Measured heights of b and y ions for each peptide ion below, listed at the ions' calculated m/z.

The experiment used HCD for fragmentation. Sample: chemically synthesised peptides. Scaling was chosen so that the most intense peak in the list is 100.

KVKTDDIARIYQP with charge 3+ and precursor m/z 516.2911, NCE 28
(116.0706, 69%) y1
(228.1707, 3%) b2
(286.6738, 2%) b5 2+
(344.1872, 6%) b6 2+
(356.2656, 2%) b3
(400.7292, 3%) b7 2+
(514.2984, 6%) b9 2+
(570.8404, 10%) b10 2+
(572.3402, 2%) b5
(652.3721, 63%) b11 2+
(660.3513, 2%) y11 2+
(676.3777, 2%) y5
(687.3672, 6%) b6
(716.4014, 100%) b12 2+
(747.4148, 4%) y6
(800.4512, 1%) b7
(860.4988, 2%) y7
(1303.7368, 1%) b11

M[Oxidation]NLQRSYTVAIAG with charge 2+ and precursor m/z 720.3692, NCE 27
(147.0764, 9%) y2
(260.1605, 10%) y3
(262.0856, 4%) b2
(331.1976, 3%) y4
(375.1697, 4%) b3
(455.2160, 4%) b7 2+
(503.2282, 2%) b4
(505.7398, 43%) b8 2+
(555.2740, 51%) b9 2+
(590.7926, 100%) b10 2+
(647.3347, 8%) b11 2+
(659.3293, 2%) b5
(682.8532, 3%) b12 2+
(746.3614, 1%) b6
(909.4247, 6%) b7
(1010.4724, 14%) b8
(1065.5687, 1%) y10
(1109.5408, 16%) b9
(1180.5779, 56%) b10
(1293.6620, 4%) b11

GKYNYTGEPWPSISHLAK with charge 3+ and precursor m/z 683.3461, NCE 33
(147.1128, 11%) y1
(186.1237, 11%) b2
(218.1499, 6%) y2
(331.2340, 4%) y3
(349.1870, 4%) b3
(378.2242, 1%) y7 2+
(426.7505, 30%) y8 2+
(457.2061, 2%) b8 2+
(463.2299, 3%) b4
(468.2929, 11%) y4
(505.7325, 3%) b9 2+
(555.3250, 15%) y5
(626.2933, 4%) b5
(661.3486, 3%) y12 2+
(668.4090, 11%) y6
(727.3409, 6%) b6
(755.4410, 26%) y7
(784.3624, 4%) b7
(852.4938, 100%) y8
(913.4050, 32%) b8
(1010.4578, 8%) b9
(1038.5731, 5%) y9
(1135.6259, 6%) y10
(1196.5371, 6%) b10

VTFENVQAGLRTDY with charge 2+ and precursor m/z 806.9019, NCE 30
(182.0812, 33%) y1
(201.1234, 28%) b2
(297.1081, 14%) y2
(398.1558, 6%) y3
(462.2327, 9%) y8 2+
(477.2344, 9%) b4
(554.2569, 32%) y4
(591.2773, 18%) b5
(667.3409, 8%) y5
(690.3457, 20%) b6
(716.3650, 6%) b13 2+
(724.3624, 58%) y6
(795.3995, 70%) y7
(923.4581, 100%) y8
(1022.5266, 42%) y9
(1136.5695, 37%) y10
(1265.6121, 26%) y11
(1412.6804, 18%) y12
(1513.7281, 6%) y13

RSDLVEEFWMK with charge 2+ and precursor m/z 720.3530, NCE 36
(147.1128, 39%) y1
(278.1533, 44%) y2
(350.6848, 3%) b6 2+
(359.1674, 25%) b3
(415.2061, 3%) b7 2+
(464.2326, 14%) y3
(472.2514, 10%) b4
(571.3198, 19%) b5
(581.7800, 5%) b9 2+
(611.3010, 7%) y4
(700.3624, 35%) b6
(740.3436, 2%) y5
(829.4050, 100%) b7
(869.3862, 3%) y6
(976.4734, 90%) b8
(1081.5387, 1%) y8
(1162.5527, 34%) b9
(1293.5933, 9%) b10

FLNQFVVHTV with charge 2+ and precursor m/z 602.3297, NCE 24
(219.1339, 8%) y2
(261.1598, 50%) b2
(356.1928, 31%) y3
(375.2027, 18%) b3
(415.2320, 2%) y7 2+
(455.2613, 20%) y4
(472.2534, 25%) y8 2+
(493.2664, 3%) b8 2+
(503.2613, 15%) b4
(528.7955, 9%) y9 2+
(543.7902, 10%) b9 2+
(554.3297, 29%) y5
(650.3297, 10%) b5
(701.3981, 50%) y6
(749.3981, 8%) b6
(829.4567, 31%) y7
(848.4665, 5%) b7
(943.4996, 100%) y8
(985.5254, 5%) b8
(1056.5836, 7%) y9

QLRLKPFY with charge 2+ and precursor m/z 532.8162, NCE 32
(182.0812, 7%) y1
(242.1499, 2%) b2
(329.1496, 18%) y2
(368.7451, 20%) b6 2+
(398.2510, 9%) b3
(426.2024, 34%) y3
(442.2793, 32%) b7 2+
(511.3351, 9%) b4
(554.2973, 3%) y4
(639.4301, 100%) b5
(736.4828, 2%) b6
(823.4825, 4%) y6
(883.5512, 4%) b7
(936.5665, 3%) y7

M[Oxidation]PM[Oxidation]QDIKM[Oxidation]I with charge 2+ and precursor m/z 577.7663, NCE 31
(132.1019, 9%) y1
(245.0954, 29%) b2
(279.1373, 100%) y2
(392.1308, 14%) b3
(407.2323, 52%) y3
(438.7013, 10%) b7 2+
(455.7223, 7%) y7 2+
(504.2487, 36%) y8 2+
(512.2191, 12%) b8 2+
(520.1894, 7%) b4
(520.3163, 24%) y4
(635.2164, 31%) b5
(635.3433, 15%) y5
(763.4019, 12%) y6
(876.3954, 35%) b7
(910.4373, 14%) y7
(1007.4900, 11%) y8